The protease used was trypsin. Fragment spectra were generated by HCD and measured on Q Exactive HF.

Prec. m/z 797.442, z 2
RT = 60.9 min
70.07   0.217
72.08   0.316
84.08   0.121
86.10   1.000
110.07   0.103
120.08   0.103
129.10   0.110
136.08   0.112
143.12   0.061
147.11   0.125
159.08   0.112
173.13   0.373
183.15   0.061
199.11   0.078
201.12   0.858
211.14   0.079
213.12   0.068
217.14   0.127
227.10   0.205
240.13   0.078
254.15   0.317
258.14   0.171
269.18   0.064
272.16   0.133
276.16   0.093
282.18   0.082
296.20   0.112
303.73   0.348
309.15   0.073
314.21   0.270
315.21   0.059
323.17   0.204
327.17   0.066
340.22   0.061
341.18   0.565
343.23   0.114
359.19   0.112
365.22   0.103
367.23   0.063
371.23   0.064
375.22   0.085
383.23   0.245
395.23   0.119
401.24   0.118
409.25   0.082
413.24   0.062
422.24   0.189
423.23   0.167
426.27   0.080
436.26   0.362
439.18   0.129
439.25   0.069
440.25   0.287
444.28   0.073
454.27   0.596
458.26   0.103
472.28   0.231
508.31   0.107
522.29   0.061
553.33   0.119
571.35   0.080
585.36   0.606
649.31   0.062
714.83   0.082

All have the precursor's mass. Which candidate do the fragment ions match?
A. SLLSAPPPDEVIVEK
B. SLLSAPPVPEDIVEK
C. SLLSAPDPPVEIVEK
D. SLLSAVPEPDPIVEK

Answer: D (SLLSAVPEPDPIVEK). Ion types: b and y; matched: 7 for A, 7 for B, 7 for C and 9 for D.

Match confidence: 0.99
Annotation: 86.10 [immonium L/I] | 201.12 [b2] | 585.36 [y5] | 454.27 [b5-H2O] | 173.13 [a2] | 254.15 [int(LSA-H2O)] | 72.08 [immonium V] | 314.21 [b3] | 383.23 [b4-H2O] | 472.28 [b5] | 70.07 [immonium P] | 227.10 [int(PE)] | 258.14 [y2-H2O] | 423.23 [int(VPEP)] | 272.16 [int(LSA)] | 439.18 [int(PEPD)] | 147.11 [y1] | 84.08 [immonium K-NH3] | 553.33 [b6-H2O] | 401.24 [b4] | 296.20 [b3-H2O] | 159.08 [int(SA)] | 129.10 [y1-H2O] | 276.16 [y2] | 375.22 [y3] | 571.35 [b6] | 211.14 [int(PI)] | 199.11 [int(PE-CO)] | 444.28 [a5] | 371.23 [int(LSAV)] | 522.29 [int(PDPIV)] | 183.15 [int(PI-CO)]